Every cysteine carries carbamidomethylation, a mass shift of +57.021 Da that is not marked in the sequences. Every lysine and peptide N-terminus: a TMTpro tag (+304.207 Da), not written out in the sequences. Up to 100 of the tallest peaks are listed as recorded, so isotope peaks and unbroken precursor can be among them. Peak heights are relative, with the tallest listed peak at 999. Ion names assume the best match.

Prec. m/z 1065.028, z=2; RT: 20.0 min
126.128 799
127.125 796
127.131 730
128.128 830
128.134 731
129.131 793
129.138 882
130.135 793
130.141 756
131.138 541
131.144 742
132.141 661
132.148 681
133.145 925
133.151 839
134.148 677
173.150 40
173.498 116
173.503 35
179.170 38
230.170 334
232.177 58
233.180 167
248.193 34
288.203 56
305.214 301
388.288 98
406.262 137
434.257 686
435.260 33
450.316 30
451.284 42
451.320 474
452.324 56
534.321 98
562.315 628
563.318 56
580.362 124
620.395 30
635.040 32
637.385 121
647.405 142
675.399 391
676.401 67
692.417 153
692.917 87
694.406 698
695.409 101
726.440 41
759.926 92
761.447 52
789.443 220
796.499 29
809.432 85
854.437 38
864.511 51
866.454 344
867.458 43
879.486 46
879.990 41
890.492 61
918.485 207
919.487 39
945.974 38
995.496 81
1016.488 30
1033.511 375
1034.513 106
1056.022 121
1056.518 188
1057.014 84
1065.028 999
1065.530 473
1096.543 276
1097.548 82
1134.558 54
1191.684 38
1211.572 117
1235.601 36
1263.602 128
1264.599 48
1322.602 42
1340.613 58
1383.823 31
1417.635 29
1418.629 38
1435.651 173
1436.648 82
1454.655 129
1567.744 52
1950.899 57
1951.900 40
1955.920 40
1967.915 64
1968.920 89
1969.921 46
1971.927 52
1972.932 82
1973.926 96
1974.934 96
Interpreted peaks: 451.32 -> y1 | 580.36 -> y2 | 637.39 -> y3 | 694.41 -> y4 | 809.43 -> y5 | 866.45 -> y6 | 995.50 -> y7 | 1096.54 -> y8 | 1211.57 -> y9 | 1340.61 -> y10 | 1454.66 -> y11 | 1567.74 -> y12 | 434.26 -> b1 | 562.32 -> b2 | 675.40 -> b3 | 789.44 -> b4 | 918.49 -> b5 | 1033.51 -> b6 | 1134.56 -> b7 | 1263.60 -> b8 | 1435.65 -> b10 | 1322.60 -> y10-H2O | 1016.49 -> b6-NH3 | 1417.64 -> b10-H2O | 1418.63 -> b10-NH3 | 406.26 -> a1 | 534.32 -> a2 | 647.41 -> a3 | 761.45 -> a4 | 890.49 -> a5 | 1235.60 -> a8 | 1056.02 -> parent-H2O²⁺ | 1056.52 -> parent-NH3²⁺ | 1065.03 -> parent²⁺ | 305.21 -> tag ion | 126.13 -> reporter ion | 127.13 -> reporter ion | 127.13 -> reporter ion | 128.13 -> reporter ion | 128.13 -> reporter ion | 129.13 -> reporter ion | 129.14 -> reporter ion | 130.14 -> reporter ion | 130.14 -> reporter ion | 131.14 -> reporter ion | 131.14 -> reporter ion | 132.14 -> reporter ion | 132.15 -> reporter ion | 133.15 -> reporter ion | 133.15 -> reporter ion | 134.15 -> reporter ion | 435.26 -> b1 M+1 | 452.32 -> y1 M+1 | 563.32 -> b2 M+1 | 676.40 -> b3 M+1 | 695.41 -> y4 M+1 | 867.46 -> y6 M+1 | 919.49 -> b5 M+1 | 1034.51 -> b6 M+1 | 1057.01 -> parent-NH3²⁺ M+1 | 1065.53 -> parent²⁺ M+1 | 1097.55 -> y8 M+1 | 1264.60 -> b8 M+1 | 1436.65 -> b10 M+1
ID: EQINEDTEGDGGEK (high)
Monoisotopic mass: 2128.0417 Da; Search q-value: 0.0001; Stretches of unproven order: none

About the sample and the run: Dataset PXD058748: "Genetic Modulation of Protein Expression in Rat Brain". This sample is of Rattus norvegicus origin. Digestion enzyme: trypsin. Acquired on Orbitrap Fusion with HCD.